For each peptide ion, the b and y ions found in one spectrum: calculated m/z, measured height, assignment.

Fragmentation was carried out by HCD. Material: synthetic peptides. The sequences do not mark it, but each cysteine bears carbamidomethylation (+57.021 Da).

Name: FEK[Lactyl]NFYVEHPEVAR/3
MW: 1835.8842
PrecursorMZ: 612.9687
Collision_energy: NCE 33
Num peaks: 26
175.119 14 y1
246.156 5 y2
277.118 13 b2
286.164 7 y5++
345.224 9 y3
354.693 14 y6++
419.214 5 y7++
468.749 13 y8++
474.267 6 y4
477.234 12 b3
550.280 23 y9++
571.320 100 y5
591.277 4 b4
623.814 18 y10++
680.836 17 y11++
708.379 43 y6
738.346 4 b5
780.894 14 y12++
837.421 45 y7
845.415 3 y13++
901.409 1 b6
936.490 38 y8
1099.553 28 y9
1129.520 1 b8
1246.621 12 y10
1360.664 6 y11

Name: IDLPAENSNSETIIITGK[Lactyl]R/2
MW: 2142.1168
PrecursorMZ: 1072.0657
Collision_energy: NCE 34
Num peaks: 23
175.119 39 y1
229.118 32 b2
342.202 13 b3
375.235 6 y2
432.257 47 y3
439.255 5 b4
510.292 6 b5
533.304 98 y4
639.335 4 b6
646.388 100 y5
759.472 82 y6
872.556 33 y7
901.468 21 y16++
958.010 6 y17++
973.604 63 y8
1102.647 36 y9
1189.679 53 y10
1303.722 44 y11
1390.754 55 y12
1504.797 69 y13
1633.839 31 y14
1704.876 22 y15
1801.929 24 y16

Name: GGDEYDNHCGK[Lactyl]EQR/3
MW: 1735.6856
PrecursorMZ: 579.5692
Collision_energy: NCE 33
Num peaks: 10
115.050 49 b2
175.119 35 y1
230.077 86 b3
303.178 59 y2
359.120 12 b4
432.220 38 y3
493.727 11 y7++
632.336 12 y4
689.358 100 y5
840.339 49 y13++